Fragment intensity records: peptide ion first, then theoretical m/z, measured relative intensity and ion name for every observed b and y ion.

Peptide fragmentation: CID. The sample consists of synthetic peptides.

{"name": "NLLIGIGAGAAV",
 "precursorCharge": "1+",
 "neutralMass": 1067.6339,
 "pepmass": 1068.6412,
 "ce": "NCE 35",
 "mz_array": [341.218,445.241,511.324,558.325,615.346,624.408,681.429,728.430,752.466,809.488,841.514,880.525,951.562],
 "intensity_array": [10,30,30,40,190,140,30,100,140,120,70,749,999],
 "annotation": ["b3","y6","b5","y7","y8","b6","b7","y9","b8","b9","y10","b10","b11"]}

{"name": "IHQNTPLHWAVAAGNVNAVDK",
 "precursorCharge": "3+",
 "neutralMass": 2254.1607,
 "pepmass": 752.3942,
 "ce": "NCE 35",
 "mz_array": [251.150,262.140,273.648,323.182,346.180,361.208,379.209,380.203,402.722,408.714,432.245,444.233,471.251,479.751,493.252,529.285,546.288,564.804,594.299,599.809,645.357,649.344,657.844,684.862,691.352,720.381,726.373,759.400,782.915,804.436,805.913,816.421,831.442,855.447,881.965,887.458,912.469,938.987,941.495,947.987,958.495,997.521,1003.016,1055.035,1057.564,1071.546,1127.574,1128.601,1198.612,1314.680,1439.754],
 "intensity_array": [165,35,24,12,24,82,71,35,47,24,35,47,141,24,59,71,129,235,71,364,118,458,118,752,71,999,118,71,47,94,153,658,165,200,59,423,118,235,153,141,540,188,153,106,294,47,24,165,35,47,12],
 "annotation": ["b2","y2","y5^2","y6^2","b6^2","y3","b3","y7^2","b7^2","y8^2","y4","y9^2","b8^2","y10^2","b4","y11^2","y5","y12^2","b5","b10^2","y6","b11^2","y13^2","b12^2","b6","b13^2","y14^2","y7","y15^2","b7","b15^2","y8","y16^2","b16^2","y17^2","y9","b17^2","y18^2","b8","b18^2","y10","b19^2","y19^2","b20^2","y11","y20^2","b9","y12","b10","y13","b13"]}

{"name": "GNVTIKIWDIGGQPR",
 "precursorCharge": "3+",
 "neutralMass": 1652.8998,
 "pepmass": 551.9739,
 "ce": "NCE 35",
 "mz_array": [175.119,200.619,229.130,272.172,314.182,371.696,372.188,400.230,457.252,464.735,485.272,514.273,521.277,570.824,585.325,599.335,613.367,627.357,691.875,692.391,726.451,740.401,741.925,742.384,798.946,912.530,1027.557],
 "intensity_array": [20,20,30,70,80,90,30,40,270,240,150,999,200,240,20,80,100,150,70,10,150,50,90,120,40,40,40],
 "annotation": ["y1","y3^2","y4^2","y2","y6^2","y7^2","b4","y3","y4","y8^2","b5","y5","y9^2","b10^2","y10^2","b11^2","b6","y6","b13^2","y12^2","b7","b14^2","y13^2","y7","y14^2","b8","b9"]}

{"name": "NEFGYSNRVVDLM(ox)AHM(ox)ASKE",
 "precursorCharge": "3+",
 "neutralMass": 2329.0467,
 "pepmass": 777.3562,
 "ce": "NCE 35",
 "mz_array": [391.161,525.241,581.260,641.297,697.839,718.319,759.874,789.356,816.895,860.411,875.404,936.391,941.943,948.922,970.454,984.441,1027.957,1043.988,1049.475,1067.490,1092.004,1164.502,1166.559,1281.586],
 "intensity_array": [20,40,20,20,20,30,30,20,20,40,20,20,40,10,170,30,60,999,20,10,20,20,10,40],
 "annotation": ["b3","y9^2","y5","b11^2","b12^2","y6","y13^2","y7","y14^2","y15^2","b15^2","y8","y16^2","b16^2","y17^2","b17^2","b18^2","y18^2","y9","b9","b19^2","y10","b10","b11"]}

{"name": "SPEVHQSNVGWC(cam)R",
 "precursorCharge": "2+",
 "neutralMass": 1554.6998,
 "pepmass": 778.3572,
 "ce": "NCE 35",
 "mz_array": [314.135,335.150,383.180,396.185,413.203,489.736,503.730,518.246,521.229,550.262,572.259,578.250,621.793,677.319,678.321,686.315,691.301,734.841,765.353,791.362,878.394,879.396,978.464,1006.452,1035.485,1143.511,1221.565,1242.580,1371.622,1381.595],
 "intensity_array": [200,110,20,10,160,20,70,30,140,250,390,619,799,629,549,490,20,250,110,210,979,619,340,989,110,999,140,220,50,70],
 "annotation": ["b3","y2","b7^2","y6^2","b4","b9^2","y8^2","b10^2","y3","b5","y9^2","y4","y10^2","y5","b6","y11^2","b12^2","y12^2","b7","y6","y7","b8","b9","y8","b10","y9","b11","y10","y11","b12"]}

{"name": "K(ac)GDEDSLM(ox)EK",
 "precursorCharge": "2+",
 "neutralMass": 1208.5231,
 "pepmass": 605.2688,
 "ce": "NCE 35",
 "mz_array": [228.134,276.155,294.119,312.157,343.161,369.671,394.177,423.191,434.192,467.695,472.204,491.705,520.216,532.216,536.275,587.231,623.307,674.263,738.334,787.347,867.376,934.382,982.403,1039.425,1063.425],
 "intensity_array": [80,40,10,20,80,20,30,100,130,20,70,60,60,40,390,999,180,40,140,80,90,40,80,90,40],
 "annotation": ["b2","y2","b5^2","y5^2","b3","y6^2","b7^2","y3","y7^2","b8^2","b4","y8^2","y9^2","b9^2","y4","b5","y5","b6","y6","b7","y7","b8","y8","y9","b9"]}

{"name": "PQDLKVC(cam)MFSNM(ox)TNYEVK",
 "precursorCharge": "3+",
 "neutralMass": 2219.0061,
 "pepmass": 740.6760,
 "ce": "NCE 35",
 "mz_array": [226.119,246.181,269.647,291.666,341.146,375.224,450.710,454.230,486.736,538.287,551.248,560.270,582.325,603.786,624.782,652.330,660.807,681.393,690.302,734.325,753.378,770.317,784.849,819.852,841.424,883.899,900.413,923.402,940.441,972.464,987.923,997.955,1014.456,1037.458,1061.984,1101.488,1119.533,1206.565,1248.557,1379.597,1539.628],
 "intensity_array": [100,100,10,20,140,50,30,120,30,120,90,90,90,90,40,140,90,110,50,20,320,100,30,50,80,70,140,90,190,60,240,999,150,140,100,210,60,60,60,30,10],
 "annotation": ["b2","y2","y4^2","b5^2","b3","y3","y7^2","b4","b8^2","y4","y9^2","b9^2","b5","b10^2","y10^2","y5","b11^2","b6","y11^2","b12^2","y6","y12^2","b13^2","y13^2","b7","y14^2","y7","b15^2","y15^2","b8","b16^2","y16^2","y8","b17^2","y17^2","y9","b9","b10","y10","y11","y12"]}

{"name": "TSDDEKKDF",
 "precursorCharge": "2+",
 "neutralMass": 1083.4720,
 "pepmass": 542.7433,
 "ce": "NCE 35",
 "mz_array": [166.086,189.087,269.155,281.113,304.114,333.676,338.643,391.190,402.690,409.208,419.141,448.703,460.204,492.219,537.303,548.183,666.346,676.278,781.373,804.373,896.400,919.400,983.432],
 "intensity_array": [50,110,10,130,70,40,30,90,40,210,170,639,999,549,150,50,210,529,270,200,310,130,50],
 "annotation": ["y1","b2","y4^2","y2","b3","y5^2","b6^2","y6^2","b7^2","y3","b4","y7^2","b8^2","y8^2","y4","b5","y5","b6","y6","b7","y7","b8","y8"]}

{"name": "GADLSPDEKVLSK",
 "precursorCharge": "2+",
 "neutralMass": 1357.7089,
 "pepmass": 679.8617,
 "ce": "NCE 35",
 "mz_array": [234.145,244.093,347.229,357.177,444.209,446.297,458.261,501.777,541.262,558.319,563.293,574.392,606.809,615.832,651.351,656.289,703.435,785.331,818.462,913.426,915.515,1002.547,1012.495,1115.631,1125.579,1212.611,1230.658],
 "intensity_array": [40,80,30,40,140,20,150,160,40,320,20,40,70,370,100,180,100,30,40,20,999,440,70,20,110,50,30],
 "annotation": ["y2","b3","y3","b4","b5","y4","y8^2","y9^2","b6","y10^2","b11^2","y5","b12^2","y11^2","y12^2","b7","y6","b8","y7","b9","y8","y9","b10","y10","b11","b12","y11"]}

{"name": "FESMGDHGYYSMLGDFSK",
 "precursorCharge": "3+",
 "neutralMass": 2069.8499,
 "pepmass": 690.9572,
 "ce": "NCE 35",
 "mz_array": [248.624,277.118,333.676,364.150,381.213,399.197,402.653,431.163,442.713,495.191,496.240,512.695,524.244,552.212,553.262,594.227,605.776,634.287,637.743,666.346,667.239,702.816,703.263,759.805,760.330,788.316,797.386,804.298,845.829,854.361,884.418,897.877,919.363,962.398,1024.383,1047.482,1187.446,1405.519],
 "intensity_array": [70,100,20,30,40,50,10,20,30,30,60,20,40,30,290,70,330,80,70,250,130,20,60,190,50,50,70,20,30,90,70,999,30,80,20,60,30,10],
 "annotation": ["y4^2","b2","y6^2","b3","y3","y7^2","b7^2","b8^2","y8^2","b4","y4","b9^2","y9^2","b5","y5","b10^2","y10^2","y11^2","b11^2","y6","b6","y12^2","b12^2","b13^2","y13^2","b14^2","y7","b7","b15^2","y15^2","y8","y16^2","b16^2","y17^2","b9","y9","b10","b12"]}

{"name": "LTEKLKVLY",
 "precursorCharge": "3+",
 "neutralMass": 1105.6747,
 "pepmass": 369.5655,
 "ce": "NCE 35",
 "mz_array": [182.081,215.139,295.165,318.210,357.231,382.257,406.766,446.779,463.308,472.277,497.303,522.329,585.361,635.413,713.456,763.508,812.524],
 "intensity_array": [290,120,40,50,60,30,70,240,450,60,999,40,10,20,10,10,40],
 "annotation": ["y1","b2","y2","y5^2","b6^2","y6^2","b7^2","y7^2","b8^2","b4","y8^2","y4","b5","y5","b6","y6","b7"]}